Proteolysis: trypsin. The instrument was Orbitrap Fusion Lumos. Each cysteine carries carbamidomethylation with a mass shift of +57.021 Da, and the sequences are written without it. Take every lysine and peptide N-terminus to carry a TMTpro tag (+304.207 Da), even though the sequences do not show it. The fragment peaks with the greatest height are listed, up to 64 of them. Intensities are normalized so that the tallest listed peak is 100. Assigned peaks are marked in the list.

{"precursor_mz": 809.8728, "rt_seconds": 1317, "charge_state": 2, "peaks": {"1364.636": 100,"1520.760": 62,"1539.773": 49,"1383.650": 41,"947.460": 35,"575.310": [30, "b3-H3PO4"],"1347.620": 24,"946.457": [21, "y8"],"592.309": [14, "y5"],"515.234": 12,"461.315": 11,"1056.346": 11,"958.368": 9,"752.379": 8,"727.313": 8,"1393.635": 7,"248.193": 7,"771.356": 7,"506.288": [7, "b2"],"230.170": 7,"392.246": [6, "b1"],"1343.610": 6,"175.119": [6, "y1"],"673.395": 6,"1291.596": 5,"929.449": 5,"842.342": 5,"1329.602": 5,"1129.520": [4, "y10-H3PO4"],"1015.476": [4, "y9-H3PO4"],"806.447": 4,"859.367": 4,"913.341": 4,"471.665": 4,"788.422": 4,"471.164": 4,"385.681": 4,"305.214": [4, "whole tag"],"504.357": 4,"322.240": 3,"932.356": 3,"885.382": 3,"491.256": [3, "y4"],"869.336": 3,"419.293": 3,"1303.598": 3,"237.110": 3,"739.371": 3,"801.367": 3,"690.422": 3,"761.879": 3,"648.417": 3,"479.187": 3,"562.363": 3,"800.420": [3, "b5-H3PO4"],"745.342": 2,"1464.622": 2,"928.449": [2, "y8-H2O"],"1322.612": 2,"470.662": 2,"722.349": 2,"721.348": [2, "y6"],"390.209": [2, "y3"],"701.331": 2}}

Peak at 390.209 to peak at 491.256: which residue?
The distance between the peaks is 101.047, which fits the residue mass of threonine (T), 101.048.

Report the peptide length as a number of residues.
11 residues in total.

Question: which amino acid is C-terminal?
Arginine [R].

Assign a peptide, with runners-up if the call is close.
SNS[+79.9663]PQETTQSR, probability 99%